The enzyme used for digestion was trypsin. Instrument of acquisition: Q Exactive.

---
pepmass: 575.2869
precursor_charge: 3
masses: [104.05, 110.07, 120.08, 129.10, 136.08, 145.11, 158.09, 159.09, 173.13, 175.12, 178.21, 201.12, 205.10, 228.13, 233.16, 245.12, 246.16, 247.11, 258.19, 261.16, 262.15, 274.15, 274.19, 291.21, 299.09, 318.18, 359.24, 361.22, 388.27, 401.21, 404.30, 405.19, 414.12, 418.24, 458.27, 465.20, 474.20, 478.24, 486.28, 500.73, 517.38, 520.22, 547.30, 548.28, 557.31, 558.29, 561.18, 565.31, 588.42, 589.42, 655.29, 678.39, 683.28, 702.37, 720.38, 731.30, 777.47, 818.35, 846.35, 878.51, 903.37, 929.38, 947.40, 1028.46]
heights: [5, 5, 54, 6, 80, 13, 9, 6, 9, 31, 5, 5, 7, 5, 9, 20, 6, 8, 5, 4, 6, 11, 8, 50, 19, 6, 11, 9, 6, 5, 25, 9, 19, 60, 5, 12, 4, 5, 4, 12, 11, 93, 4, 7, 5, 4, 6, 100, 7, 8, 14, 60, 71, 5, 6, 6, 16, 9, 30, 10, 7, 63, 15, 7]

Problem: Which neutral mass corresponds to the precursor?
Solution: (m/z − 1.00728) × 3 = 1722.839 Da.

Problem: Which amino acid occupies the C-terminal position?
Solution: Arginine, written R.

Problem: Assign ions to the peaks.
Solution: 175.12 y1+ +R; 262.15 y2+ +S; 361.22 y3+ +V; 418.24 y4+ +G; 565.31 y5+ +F; 678.39 y6+ +L; 777.47 y7+ +V; 878.51 y8+ +T; 274.15 b1+ +[iTRAQ4plex]-E; 405.19 b2+ +M; 520.22 b3+ +N[Deamidated]; 683.28 b4+ +Y; 846.35 b5+ +Y; 947.40 b6+ +T; 158.09 y1-NH3+; 245.12 y2-NH3+; 401.21 y4-NH3+; 547.30 y5-H2O+; 548.28 y5-NH3+; 929.38 b6-H2O+; 1028.46 b7-H2O+; 246.16 a1+; 655.29 a4+; 818.35 a5+; 173.13 internal TV-CO; 201.12 internal TV; 205.10 internal FG; 233.16 internal LF-CO; 261.16 internal LF; 318.18 internal LFG; 104.05 imm. M; 120.08 imm. F; 136.08 imm. Y; 145.11 cleaved tag

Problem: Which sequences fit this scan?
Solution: [iTRAQ4plex]-EMN[Deamidated]YYTVLFGVSR
Certainty: 0.99

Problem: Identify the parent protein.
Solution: Citrate synthase, mitochondrial (Cs, Q9CZU6), residues 416 to 428 (other genes whose proteins hold it: 1).

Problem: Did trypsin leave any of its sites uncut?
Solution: The peptide contains none.

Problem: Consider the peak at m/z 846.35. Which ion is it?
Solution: Identity of m/z 846.35: b5+ - the first 5 residues (EMNYY), charge 1+.